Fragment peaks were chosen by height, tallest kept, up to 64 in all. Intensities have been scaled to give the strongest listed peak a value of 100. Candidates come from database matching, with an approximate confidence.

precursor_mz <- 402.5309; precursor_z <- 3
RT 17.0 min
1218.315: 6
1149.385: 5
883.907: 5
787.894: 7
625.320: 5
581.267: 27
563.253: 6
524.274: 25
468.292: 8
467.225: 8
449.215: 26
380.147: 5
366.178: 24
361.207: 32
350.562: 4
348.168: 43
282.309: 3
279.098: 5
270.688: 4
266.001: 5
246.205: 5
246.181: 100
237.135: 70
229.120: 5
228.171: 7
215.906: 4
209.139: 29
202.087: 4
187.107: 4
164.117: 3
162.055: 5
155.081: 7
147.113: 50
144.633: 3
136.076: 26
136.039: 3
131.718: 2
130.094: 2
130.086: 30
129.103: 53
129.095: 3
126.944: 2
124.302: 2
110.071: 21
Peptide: HVETNTYDVK
Conf.: high
Molecular formula: C52H80N14O19
Theoretical neutral mass: 1204.5724 Da
Mass error: -1.3 ppm
Intensity explained: 86%
Cleavages seen: 8 of 9
Source protein: Advillin (AVIL, O75366)
Position in protein: 125-134
Protein's organism: Homo sapiens
Neutral mass: 1204.571 Da
Order taken from the database: H1-V2
Fragment ions:
m/z 110.071: H immonium
m/z 129.103: y1-18
m/z 130.086: y1-17
m/z 136.076: Y immonium
m/z 147.113: y1
m/z 209.139: a2
m/z 228.171: y2-18
m/z 229.120: VE internal
m/z 237.135: b2
m/z 246.181: y2
m/z 279.098: YD internal
m/z 348.168: b3-18
m/z 361.207: y3
m/z 366.178: b3
m/z 380.147: TYD internal
m/z 449.215: b4-18
m/z 467.225: b4
m/z 524.274: y4
m/z 563.253: b5-18
m/z 581.267: b5
m/z 625.320: y5

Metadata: The sample comes from Homo sapiens. Proteins were subjected to digestion with trypsin. The method of fragmentation was HCD.